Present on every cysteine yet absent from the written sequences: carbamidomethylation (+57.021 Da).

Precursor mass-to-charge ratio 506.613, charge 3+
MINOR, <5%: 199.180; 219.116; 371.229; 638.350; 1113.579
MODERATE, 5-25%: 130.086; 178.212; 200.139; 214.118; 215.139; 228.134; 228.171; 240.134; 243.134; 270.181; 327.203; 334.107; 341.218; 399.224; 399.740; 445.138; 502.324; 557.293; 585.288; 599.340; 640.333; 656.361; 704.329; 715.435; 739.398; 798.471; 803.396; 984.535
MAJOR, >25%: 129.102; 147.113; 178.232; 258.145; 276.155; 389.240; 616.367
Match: VKLEGEM[Oxidation]VNLLEK - 0.99
PTMs: oxidation on M7
Formula: C66H116N16O22S
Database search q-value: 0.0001
Observed mass: 1516.817 Da
Peak assignments:
129.102 y(1)-H2O
130.086 y(1)-NH3
147.113 y(1)
200.139 NL-CO internal
214.118 VN internal
215.139 LE-CO internal
228.134 NL internal
228.171 b(2)
243.134 LE internal
258.145 y(2)-H2O
276.155 y(2)
327.203 VNL internal
334.107 GEM[Oxidation] internal
341.218 NLL internal
371.229 y(3)-H2O
389.240 y(3)
502.324 y(4)
599.340 y(5)-NH3
616.367 y(5)
638.350 b(6)-H2O
656.361 b(6)
715.435 y(6)
739.398 b(7)-CH4SO
798.471 y(7)-CH4SO
803.396 b(7)
984.535 y(9)-CH4SO
1113.579 y(10)-CH4SO

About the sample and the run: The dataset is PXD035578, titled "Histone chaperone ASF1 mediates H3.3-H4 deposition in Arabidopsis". The origin of the sample is Arabidopsis thaliana. The study asks whether the Arabidopsis histone chaperone ASF1 works with the HIRA (H3.3) or CAF-1 (H3.1) deposition pathway. Immunoprecipitation-mass spectrometry of tagged ASF1A and ASF1B from inflorescences identified interacting proteins, alongside genetic, chromatin and transcriptomic analyses of asf1 mutants. The digest was prepared with trypsin. Fragmentation: HCD.